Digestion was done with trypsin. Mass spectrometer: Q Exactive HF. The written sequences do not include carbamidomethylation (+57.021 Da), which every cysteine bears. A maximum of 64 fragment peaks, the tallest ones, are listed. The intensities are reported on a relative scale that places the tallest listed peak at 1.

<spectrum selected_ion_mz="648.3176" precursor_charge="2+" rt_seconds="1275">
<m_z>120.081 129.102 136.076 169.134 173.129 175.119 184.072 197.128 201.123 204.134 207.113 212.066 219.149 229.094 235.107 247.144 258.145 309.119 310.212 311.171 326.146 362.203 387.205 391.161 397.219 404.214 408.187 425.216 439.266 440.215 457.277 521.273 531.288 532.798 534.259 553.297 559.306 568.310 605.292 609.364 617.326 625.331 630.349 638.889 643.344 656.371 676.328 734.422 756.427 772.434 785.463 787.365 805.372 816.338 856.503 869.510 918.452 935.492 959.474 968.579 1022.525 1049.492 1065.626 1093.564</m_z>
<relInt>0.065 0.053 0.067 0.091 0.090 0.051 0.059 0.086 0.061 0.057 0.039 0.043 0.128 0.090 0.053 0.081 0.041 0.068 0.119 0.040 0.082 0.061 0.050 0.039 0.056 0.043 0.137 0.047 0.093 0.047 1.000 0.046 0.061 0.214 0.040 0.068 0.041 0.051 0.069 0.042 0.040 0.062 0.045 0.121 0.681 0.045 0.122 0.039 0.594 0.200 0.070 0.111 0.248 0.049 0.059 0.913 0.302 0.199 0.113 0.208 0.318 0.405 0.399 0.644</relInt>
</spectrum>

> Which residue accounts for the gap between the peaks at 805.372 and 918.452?
The match is leucine or isoleucine (L/I): gap 113.080, residue mass 113.084.

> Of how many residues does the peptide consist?
Number of residues: 11.

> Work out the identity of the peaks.
  362.203 y3 +SQK
  605.292 y5 +NE
  676.328 y6 +A
  805.372 y7 +E
  918.452 y8 +L
  1049.492 y9 +M
  247.144 b2 +FV
  129.102 y1-H2O
  258.145 y2-NH3
  219.149 a2
  120.081 immonium F

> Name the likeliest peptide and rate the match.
{"FVMLEANESQK": "firm, 99%"}
Looks chimeric with: NNPVLIGEPGVGK, charge 2, m/z 647.36; its peaks: y2 204.134, b2 229.094, b3 326.146, b4 425.216, y5 457.277, y7 643.344, y8 756.427, y9 869.510, y10 968.579, y11 1065.626